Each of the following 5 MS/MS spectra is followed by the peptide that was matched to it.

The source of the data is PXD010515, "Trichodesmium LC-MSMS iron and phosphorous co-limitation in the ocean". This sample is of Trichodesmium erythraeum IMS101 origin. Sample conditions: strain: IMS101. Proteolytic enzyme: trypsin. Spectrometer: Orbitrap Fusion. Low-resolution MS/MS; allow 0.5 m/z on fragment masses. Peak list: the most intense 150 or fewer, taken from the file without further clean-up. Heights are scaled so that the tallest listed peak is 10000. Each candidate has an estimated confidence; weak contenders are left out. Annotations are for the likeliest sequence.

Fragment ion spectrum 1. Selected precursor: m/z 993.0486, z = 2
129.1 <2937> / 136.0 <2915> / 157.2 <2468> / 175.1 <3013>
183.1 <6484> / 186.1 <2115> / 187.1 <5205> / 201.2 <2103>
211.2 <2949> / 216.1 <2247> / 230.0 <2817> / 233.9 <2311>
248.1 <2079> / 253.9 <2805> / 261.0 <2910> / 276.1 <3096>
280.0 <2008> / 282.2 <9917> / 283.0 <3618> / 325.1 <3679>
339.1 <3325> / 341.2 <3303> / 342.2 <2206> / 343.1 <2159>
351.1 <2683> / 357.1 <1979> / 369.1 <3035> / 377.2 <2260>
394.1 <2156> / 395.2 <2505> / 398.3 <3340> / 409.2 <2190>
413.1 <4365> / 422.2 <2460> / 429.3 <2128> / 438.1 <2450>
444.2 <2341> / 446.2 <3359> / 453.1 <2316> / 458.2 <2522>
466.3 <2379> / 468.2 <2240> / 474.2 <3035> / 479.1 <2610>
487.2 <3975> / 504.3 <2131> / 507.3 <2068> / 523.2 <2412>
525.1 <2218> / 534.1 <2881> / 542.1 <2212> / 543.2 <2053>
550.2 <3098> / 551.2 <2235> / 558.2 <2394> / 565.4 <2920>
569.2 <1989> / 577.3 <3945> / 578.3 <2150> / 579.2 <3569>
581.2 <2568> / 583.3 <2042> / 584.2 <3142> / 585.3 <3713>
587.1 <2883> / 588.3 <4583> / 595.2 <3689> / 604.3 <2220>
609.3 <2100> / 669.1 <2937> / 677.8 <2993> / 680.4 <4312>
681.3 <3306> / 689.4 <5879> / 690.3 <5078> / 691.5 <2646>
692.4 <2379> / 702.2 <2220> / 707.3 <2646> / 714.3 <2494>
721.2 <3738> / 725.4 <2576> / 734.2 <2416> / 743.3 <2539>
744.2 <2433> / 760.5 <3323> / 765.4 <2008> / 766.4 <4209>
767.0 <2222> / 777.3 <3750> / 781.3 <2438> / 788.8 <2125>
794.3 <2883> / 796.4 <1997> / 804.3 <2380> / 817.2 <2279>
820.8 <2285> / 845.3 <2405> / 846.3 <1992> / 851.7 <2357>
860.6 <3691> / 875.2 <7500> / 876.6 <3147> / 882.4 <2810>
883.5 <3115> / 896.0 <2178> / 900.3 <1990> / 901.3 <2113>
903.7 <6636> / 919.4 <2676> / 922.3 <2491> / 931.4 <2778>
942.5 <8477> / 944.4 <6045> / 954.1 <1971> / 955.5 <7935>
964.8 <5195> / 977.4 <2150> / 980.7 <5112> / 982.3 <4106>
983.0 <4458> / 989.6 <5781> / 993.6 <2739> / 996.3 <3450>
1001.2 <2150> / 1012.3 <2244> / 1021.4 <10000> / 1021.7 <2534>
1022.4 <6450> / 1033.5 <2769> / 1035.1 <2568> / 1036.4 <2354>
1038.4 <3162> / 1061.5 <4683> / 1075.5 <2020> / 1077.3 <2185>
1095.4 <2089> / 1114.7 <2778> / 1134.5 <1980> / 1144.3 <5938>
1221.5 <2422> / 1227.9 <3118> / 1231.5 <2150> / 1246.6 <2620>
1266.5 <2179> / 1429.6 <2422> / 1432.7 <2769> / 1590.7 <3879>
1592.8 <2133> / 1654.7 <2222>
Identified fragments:
- b3, 282.2
- y6, 689.4
- y9, 989.6
- y15, 1590.7
- b10, 996.3
- y14 2+, 760.5
- b9, 883.5
- y4, 474.2
- y1-H2O, 129.1
- y13, 1432.7
- b4, 395.2
- a2, 157.2
- b5, 466.3
- b4-H2O, 377.2
- y2, 248.1
Sequence: LAPIASSENLNSVSQLITK (probable, 90%)

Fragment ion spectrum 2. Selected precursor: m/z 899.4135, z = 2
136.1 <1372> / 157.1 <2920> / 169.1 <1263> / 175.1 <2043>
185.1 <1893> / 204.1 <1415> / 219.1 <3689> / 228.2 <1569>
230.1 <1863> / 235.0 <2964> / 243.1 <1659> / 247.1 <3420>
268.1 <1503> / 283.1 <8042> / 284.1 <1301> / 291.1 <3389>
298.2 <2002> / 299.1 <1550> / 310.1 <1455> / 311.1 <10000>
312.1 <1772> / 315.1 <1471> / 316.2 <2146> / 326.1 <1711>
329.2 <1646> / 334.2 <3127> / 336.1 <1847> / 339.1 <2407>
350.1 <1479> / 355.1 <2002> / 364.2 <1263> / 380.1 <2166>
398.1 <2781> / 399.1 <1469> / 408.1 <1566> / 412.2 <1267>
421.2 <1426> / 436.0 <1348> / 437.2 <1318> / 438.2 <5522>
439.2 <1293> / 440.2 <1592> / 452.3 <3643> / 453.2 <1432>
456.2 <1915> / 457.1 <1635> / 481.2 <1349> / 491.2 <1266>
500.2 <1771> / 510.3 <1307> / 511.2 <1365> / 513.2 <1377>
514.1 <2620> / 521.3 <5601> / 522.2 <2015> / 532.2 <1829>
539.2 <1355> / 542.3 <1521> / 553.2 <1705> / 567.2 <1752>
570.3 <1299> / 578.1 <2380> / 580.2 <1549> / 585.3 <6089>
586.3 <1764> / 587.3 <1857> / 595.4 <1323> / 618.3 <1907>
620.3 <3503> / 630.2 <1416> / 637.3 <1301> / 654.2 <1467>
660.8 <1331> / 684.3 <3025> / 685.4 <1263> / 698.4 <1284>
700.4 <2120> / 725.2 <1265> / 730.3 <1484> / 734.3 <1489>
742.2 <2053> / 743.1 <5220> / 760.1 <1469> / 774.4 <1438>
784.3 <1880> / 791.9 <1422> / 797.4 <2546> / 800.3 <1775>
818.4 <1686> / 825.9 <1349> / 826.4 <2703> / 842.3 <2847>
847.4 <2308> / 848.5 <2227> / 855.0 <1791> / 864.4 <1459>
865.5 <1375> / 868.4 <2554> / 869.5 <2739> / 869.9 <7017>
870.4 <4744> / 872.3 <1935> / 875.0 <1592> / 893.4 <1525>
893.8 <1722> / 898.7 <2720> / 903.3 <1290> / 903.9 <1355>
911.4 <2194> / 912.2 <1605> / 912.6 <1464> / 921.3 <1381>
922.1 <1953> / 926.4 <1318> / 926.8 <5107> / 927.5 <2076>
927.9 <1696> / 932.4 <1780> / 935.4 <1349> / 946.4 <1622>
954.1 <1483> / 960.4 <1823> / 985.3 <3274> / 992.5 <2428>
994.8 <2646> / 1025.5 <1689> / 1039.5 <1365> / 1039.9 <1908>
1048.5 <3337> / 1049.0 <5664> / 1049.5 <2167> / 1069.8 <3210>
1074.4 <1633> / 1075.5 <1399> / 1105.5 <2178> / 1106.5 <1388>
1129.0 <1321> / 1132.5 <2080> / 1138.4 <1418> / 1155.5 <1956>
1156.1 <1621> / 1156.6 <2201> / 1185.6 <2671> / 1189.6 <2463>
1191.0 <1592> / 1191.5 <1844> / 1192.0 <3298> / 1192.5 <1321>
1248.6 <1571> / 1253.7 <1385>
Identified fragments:
- b2, 311.1
- a2, 283.1
- y5, 585.3
- y4, 438.2
- y3, 291.1
- y6, 684.3
- b3, 398.1
- y7, 797.4
- y8, 911.4
- b3-H2O, 380.1
- y5 M+1, 586.3
- y4-NH3, 421.2
- y2, 204.1
- y11, 1253.7
- immonium Y, 136.1
- y4 M+1, 439.2
- y6 M+1, 685.4
Sequence: M[Oxidation]YSFDNLNLVM[Oxidation]FSGK (secure, 99%)

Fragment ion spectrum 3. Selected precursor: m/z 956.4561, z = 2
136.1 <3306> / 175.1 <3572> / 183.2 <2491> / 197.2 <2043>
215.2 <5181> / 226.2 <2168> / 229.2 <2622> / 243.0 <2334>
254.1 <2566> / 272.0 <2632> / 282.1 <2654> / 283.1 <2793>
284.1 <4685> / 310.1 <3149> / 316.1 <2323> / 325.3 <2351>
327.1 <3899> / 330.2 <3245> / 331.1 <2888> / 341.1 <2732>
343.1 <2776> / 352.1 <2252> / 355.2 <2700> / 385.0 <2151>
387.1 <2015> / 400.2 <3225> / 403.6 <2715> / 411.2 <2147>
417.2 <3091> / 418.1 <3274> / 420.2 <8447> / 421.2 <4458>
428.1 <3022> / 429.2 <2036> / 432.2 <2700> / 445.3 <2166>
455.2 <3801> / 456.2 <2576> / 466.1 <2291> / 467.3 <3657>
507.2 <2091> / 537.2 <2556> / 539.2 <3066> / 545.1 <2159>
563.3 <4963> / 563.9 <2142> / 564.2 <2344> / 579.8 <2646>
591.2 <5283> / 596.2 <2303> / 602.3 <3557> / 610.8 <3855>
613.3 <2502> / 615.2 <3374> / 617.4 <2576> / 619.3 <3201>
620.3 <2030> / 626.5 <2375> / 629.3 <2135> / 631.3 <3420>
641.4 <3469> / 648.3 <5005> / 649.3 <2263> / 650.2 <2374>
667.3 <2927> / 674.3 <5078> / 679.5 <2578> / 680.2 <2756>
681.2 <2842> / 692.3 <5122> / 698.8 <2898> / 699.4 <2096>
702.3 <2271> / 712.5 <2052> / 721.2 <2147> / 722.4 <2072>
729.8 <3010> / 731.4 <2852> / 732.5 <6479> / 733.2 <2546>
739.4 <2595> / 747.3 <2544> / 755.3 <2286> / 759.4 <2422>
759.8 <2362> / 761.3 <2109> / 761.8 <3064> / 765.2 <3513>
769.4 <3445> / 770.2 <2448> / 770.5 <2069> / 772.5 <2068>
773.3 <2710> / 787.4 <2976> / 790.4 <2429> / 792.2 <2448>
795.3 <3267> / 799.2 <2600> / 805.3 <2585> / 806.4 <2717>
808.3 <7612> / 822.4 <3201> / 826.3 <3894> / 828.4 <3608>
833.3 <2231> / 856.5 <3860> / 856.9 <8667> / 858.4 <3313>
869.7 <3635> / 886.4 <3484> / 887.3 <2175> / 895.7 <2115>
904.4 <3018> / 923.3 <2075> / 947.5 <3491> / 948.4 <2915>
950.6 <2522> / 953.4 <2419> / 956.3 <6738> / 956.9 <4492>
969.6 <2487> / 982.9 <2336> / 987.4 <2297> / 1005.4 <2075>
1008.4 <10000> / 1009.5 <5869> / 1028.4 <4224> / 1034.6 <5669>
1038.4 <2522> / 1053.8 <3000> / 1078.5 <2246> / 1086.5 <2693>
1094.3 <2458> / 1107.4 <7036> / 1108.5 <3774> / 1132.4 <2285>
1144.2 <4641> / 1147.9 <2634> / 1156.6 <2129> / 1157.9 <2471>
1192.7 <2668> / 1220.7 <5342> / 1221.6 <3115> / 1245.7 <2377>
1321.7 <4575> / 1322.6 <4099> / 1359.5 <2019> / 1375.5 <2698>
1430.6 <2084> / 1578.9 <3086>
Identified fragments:
- y9, 1008.4
- y4, 420.2
- y7, 808.3
- y10, 1107.4
- y9 M+1, 1009.5
- y11, 1220.7
- b6, 591.2
- b7, 692.3
- a6, 563.3
- y12, 1321.7
- y12 M+1, 1322.6
- y11 2+, 610.8
- y10 M+1, 1108.5
- y1, 175.1
- p-H2O 2+, 947.5
- b9-H2O, 886.4
- y11 M+1, 1221.6
- b9, 904.4
- y13 2+, 729.8
- b8-H2O, 787.4
- b3-NH3, 283.1
- b11-H2O, 1086.5
- b3-H2O, 282.1
- a3, 272.0
- b8, 805.3
- y7-H2O or b15 2+, 790.4
- b2, 243.0
- y3-NH3, 316.1
- b10-H2O, 987.4
- b9-H2O M+1, 887.3
- b10, 1005.4
- b13-H2O, 1359.5
Sequence: [Gln->pyro-Glu]-QMGPGHTIVTVLC[Carbamidomethyl]DSGTR (secure, 99%)

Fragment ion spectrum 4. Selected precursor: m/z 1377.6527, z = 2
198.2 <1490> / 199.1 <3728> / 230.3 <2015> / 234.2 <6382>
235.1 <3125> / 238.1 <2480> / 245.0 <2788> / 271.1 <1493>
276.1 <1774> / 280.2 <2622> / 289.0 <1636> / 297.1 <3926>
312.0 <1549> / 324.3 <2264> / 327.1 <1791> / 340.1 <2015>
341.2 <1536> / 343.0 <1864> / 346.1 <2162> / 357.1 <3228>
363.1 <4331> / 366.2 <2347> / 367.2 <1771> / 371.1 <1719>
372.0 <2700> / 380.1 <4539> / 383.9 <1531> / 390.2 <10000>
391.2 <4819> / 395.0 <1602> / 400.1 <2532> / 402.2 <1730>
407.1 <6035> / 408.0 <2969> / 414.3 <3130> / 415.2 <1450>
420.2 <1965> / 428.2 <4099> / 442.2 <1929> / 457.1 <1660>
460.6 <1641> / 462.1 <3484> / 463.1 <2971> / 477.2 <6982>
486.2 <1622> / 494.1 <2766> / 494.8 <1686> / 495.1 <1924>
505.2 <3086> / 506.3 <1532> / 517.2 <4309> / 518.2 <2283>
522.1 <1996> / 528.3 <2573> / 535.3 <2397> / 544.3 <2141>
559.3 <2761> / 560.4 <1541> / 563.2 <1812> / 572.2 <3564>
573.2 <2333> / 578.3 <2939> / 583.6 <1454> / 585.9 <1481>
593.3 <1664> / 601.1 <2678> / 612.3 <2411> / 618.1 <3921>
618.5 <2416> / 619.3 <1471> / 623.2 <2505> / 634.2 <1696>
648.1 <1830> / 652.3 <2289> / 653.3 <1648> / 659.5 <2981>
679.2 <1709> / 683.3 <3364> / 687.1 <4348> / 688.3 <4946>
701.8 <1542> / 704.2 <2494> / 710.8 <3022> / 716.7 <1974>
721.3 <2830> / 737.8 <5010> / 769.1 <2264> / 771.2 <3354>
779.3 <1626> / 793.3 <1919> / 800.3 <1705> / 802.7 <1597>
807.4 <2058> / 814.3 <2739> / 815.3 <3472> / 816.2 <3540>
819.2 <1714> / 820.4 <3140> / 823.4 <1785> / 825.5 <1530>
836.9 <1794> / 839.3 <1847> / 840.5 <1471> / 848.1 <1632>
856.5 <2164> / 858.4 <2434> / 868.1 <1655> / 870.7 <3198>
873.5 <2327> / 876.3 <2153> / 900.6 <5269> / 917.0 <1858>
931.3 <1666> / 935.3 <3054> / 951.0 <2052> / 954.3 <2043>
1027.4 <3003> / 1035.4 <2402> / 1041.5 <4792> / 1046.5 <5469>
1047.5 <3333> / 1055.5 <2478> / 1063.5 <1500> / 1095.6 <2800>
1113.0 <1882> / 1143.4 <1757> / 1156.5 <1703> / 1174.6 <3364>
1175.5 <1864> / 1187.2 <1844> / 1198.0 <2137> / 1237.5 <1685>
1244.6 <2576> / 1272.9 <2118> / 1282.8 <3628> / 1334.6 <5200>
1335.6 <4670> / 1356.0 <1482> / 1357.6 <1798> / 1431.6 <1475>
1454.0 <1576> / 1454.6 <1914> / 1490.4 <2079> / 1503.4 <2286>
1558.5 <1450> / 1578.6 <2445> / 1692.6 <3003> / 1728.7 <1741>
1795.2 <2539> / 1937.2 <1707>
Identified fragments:
- y4, 390.2
- y2, 234.2
- y10, 1046.5
- y12, 1334.6
- y12 M+1, 1335.6
- b3-H2O, 297.1
- y6, 618.1
- b4, 462.1
- y11, 1174.6
- y10 M+1, 1047.5
- y5, 505.2
- b8, 935.3
- b6, 721.3
- b6-NH3, 704.2
- y8-H2O, 858.4
- y8, 876.3
- y11 M+1, 1175.5
- y11-H2O, 1156.5
- b5, 593.3
- b9, 1063.5
Sequence: VSQFMQTLQDEIC[Carbamidomethyl]QGLEELDGVSK (probable, 85%)

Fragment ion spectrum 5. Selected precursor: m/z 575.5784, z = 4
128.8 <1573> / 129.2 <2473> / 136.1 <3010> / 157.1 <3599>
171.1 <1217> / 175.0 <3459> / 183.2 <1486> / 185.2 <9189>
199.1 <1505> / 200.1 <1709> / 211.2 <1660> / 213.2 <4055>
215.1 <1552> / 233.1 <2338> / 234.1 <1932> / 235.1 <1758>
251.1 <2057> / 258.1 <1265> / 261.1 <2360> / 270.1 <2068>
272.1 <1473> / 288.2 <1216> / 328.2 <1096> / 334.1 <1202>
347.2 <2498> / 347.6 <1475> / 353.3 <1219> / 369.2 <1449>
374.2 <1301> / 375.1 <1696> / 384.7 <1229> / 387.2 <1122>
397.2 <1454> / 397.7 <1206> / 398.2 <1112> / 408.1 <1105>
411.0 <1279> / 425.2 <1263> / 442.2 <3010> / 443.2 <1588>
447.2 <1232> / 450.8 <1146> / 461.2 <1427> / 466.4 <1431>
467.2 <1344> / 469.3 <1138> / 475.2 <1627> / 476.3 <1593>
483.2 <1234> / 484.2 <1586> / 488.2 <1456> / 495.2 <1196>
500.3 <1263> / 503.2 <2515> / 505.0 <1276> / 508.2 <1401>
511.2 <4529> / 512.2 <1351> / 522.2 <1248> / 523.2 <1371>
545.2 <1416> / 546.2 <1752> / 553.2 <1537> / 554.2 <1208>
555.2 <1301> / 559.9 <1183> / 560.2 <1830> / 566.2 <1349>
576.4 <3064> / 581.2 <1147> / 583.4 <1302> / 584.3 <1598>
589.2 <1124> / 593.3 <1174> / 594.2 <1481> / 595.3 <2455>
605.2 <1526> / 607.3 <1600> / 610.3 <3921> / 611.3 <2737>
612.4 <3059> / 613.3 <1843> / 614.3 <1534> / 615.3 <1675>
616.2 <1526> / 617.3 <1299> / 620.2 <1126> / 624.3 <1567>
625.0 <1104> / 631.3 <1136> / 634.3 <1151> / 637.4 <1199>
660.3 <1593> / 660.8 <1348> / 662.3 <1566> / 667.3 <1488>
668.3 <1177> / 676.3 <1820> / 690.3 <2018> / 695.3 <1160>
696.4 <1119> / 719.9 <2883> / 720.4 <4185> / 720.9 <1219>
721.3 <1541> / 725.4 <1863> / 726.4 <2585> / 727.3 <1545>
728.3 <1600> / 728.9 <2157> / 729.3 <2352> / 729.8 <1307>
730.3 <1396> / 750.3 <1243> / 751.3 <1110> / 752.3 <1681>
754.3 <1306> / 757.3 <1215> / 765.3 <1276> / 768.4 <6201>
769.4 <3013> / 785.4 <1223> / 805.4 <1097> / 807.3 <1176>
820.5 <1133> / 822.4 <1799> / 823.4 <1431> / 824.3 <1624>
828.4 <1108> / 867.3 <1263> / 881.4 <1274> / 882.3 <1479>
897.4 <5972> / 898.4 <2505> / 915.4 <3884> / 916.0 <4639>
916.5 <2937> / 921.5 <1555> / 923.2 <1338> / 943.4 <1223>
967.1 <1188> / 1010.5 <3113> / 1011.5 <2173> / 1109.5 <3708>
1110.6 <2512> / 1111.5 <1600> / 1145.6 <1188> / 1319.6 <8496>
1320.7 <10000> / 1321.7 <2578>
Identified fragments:
- a2 or b4 2+, 185.2
- y11, 1319.6
- y6, 768.4
- y7, 897.4
- y15 2+, 916.0
- b2 or y3 2+, 213.2
- y9, 1109.5
- y1-H2O, 157.1
- y1, 175.0
- y8, 1010.5
- y6 M+1, 769.4
- immonium Y, 136.1
- y9 M+1, 1110.6
- y7 M+1, 898.4
- y8 M+1, 1011.5
- y12 2+, 728.9
- b3, 270.1
- y11 2+, 660.3
- y4, 553.2
- y5, 667.3
- b4, 369.2
- y3, 425.2
- y6-H2O, 750.3
- y13 2+, 785.4
- y2, 288.2
Sequence: VIGVTPYLHPIVIETNQHIR (secure, 99%)